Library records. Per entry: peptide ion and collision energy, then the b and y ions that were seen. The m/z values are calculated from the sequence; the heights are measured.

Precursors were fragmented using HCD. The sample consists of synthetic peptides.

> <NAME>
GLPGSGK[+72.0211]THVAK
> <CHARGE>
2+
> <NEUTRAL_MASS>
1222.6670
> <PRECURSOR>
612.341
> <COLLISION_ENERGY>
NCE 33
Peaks
147.11 = 51.9 [y1]
171.11 = 15.1 [b2]
218.15 = 10.1 [y2]
325.19 = 4.4 [b4]
412.22 = 4.5 [b5]
454.28 = 5.2 [y4]
469.24 = 10.4 [b6]
527.29 = 100.0 [y10²⁺]
555.32 = 6.0 [y5]
812.46 = 8.3 [y7]
899.49 = 6.4 [y8]
907.46 = 8.6 [b9]
956.52 = 24.6 [y9]
1053.57 = 22.7 [y10]

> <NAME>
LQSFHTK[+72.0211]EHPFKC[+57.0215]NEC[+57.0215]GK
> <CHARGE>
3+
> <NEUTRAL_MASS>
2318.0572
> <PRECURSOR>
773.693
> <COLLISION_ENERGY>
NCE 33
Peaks
147.11 = 12.4 [y1]
204.13 = 2.8 [y2]
242.15 = 12.5 [b2]
329.18 = 47.5 [b3]
364.16 = 3.4 [y3]
476.25 = 8.9 [b4]
522.26 = 6.2 [b8²⁺]
613.31 = 14.6 [b5]
914.47 = 100.0 [b7]
1043.52 = 16.9 [b8]

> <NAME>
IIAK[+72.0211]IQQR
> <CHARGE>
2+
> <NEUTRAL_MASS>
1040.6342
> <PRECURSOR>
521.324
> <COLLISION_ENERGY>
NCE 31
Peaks
175.12 = 18.1 [y1]
227.18 = 23.3 [b2]
298.21 = 2.6 [b3]
303.18 = 5.3 [y2]
372.72 = 3.2 [y5²⁺]
408.24 = 4.7 [y6²⁺]
431.24 = 13.8 [y3]
464.78 = 0.4 [y7²⁺]
498.33 = 3.3 [b4]
544.32 = 24.9 [y4]
611.41 = 0.4 [b5]
744.44 = 18.2 [y5]
815.47 = 100.0 [y6]
928.56 = 10.5 [y7]